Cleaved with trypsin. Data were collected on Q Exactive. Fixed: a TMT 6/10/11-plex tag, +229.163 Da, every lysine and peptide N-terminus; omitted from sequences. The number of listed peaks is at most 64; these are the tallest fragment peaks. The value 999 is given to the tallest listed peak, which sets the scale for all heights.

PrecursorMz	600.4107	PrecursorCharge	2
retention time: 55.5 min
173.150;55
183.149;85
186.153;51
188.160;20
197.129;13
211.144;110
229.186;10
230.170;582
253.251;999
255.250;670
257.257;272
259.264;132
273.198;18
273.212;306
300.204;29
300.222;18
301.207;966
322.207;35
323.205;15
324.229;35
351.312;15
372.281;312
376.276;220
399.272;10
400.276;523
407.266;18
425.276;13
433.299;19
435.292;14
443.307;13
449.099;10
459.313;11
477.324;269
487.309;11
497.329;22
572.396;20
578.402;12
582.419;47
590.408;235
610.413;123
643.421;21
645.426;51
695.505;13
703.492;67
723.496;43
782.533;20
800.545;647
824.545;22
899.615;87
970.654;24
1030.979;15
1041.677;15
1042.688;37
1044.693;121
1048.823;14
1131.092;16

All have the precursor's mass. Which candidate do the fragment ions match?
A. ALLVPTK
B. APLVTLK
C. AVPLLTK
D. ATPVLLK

The answer is C. Matched b and y ions stand at 6 for A, 6 for B, 12 for C and 4 for D.

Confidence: almost certain, 99%
Explained peaks: 183.15 int. PL-CO; 197.13 int. VP; 211.14 int. PL; 230.17 whole tag; 273.21 a1; 301.21 b1; 324.23 int. PLL; 372.28 a2; 376.28 y1; 400.28 b2; 425.28 int. PLLT; 459.31 y2-H2O; 477.32 y2; 497.33 b3; 572.40 y3-H2O; 582.42 a4; 590.41 y3; 610.41 b4; 695.51 a5; 703.49 y4; 723.50 b5; 782.53 y5-H2O; 800.55 y5; 824.55 b6; 899.62 y6